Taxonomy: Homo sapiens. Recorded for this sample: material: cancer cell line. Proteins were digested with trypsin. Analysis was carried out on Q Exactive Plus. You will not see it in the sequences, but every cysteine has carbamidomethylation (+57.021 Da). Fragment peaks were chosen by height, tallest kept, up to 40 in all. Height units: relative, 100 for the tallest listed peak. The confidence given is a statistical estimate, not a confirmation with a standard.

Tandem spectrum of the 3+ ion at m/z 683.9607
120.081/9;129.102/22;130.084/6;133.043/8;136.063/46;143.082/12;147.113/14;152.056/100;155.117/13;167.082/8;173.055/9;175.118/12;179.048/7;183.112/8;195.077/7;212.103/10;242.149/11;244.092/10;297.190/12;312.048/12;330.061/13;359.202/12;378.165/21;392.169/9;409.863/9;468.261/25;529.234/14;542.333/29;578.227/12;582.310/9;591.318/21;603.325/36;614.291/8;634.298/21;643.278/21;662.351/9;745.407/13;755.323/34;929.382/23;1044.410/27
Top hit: AAS(+79.97)IENVLQDSSPEHCGR (0.99)
PTMs: phosphorylation on S3 | Elemental formula: C79H129N26O34PS | Precursor error: -1.0 ppm | Cleavages seen: 8 of 17 | Observed mass: 2048.860 Da | Order taken from the database: S3-V7, L8-Q9, P13-E14, C16-G17
Identified fragments: 133.043 = Imm-C(cam), 143.082 = b2+, 175.118 = y1+, 212.103 = b3-H3PO4+, 378.165 = y6++, 392.169 = y3+, 529.234 = y4+, 578.227 = y10-NH3++, 643.278 = y11++, 755.323 = y6+, 929.382 = y8+, 1044.410 = y9+